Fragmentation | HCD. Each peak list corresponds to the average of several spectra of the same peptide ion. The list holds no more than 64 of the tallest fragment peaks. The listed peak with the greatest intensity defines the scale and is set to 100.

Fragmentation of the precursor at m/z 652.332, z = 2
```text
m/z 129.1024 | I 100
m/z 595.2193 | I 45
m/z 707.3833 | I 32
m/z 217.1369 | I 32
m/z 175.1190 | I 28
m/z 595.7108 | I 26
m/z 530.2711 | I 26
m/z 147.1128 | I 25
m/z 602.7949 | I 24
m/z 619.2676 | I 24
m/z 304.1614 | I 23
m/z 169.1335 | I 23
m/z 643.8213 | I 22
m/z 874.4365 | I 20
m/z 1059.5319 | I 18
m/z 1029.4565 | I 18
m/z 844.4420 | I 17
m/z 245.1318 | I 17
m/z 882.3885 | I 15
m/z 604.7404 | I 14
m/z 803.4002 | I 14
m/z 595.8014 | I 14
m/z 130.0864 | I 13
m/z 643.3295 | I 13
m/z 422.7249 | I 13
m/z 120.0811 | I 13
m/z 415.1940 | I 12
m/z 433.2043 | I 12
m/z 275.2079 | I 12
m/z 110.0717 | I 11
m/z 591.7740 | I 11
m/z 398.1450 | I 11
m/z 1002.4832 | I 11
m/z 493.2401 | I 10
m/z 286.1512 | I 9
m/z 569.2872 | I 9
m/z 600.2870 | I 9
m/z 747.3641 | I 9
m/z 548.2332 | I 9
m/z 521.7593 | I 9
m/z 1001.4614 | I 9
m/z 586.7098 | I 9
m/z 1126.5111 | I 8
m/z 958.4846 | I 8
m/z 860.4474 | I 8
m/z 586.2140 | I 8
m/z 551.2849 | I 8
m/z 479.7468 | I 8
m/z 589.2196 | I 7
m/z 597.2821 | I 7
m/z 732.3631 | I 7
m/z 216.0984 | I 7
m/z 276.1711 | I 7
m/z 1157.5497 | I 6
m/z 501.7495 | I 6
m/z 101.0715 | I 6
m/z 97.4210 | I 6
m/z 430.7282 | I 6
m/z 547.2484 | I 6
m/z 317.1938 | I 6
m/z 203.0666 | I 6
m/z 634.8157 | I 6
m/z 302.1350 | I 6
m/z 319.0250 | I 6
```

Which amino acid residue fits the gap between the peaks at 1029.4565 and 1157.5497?
Gap: 128.0932 | Match: lysine (K) | Residue mass: 128.0950

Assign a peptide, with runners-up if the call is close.
1. LMTNHGGGNFKK, firm

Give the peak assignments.
110.0717: imm(H), 120.0811: imm(F), 129.1024: y1-H2O, 130.0864: y1-NH3, 147.1128: y1, 217.1369: a2, 245.1318: b2, 275.2079: y2, 422.7249: y8^2, 479.7468: y9^2, 521.7593: y10-NH3^2, 530.2711: y10^2, 569.2872: a5, 597.2821: b5, 643.3295: precursor-H2O^2, 643.8213: precursor-NH3^2, 707.3833: y7, 844.4420: y8, 882.3885: b9, 958.4846: y9, 1001.4614: a10, 1029.4565: b10, 1059.5319: y10, 1157.5497: b11

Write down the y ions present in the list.
y1, y2, y7, y8, y9 and y10.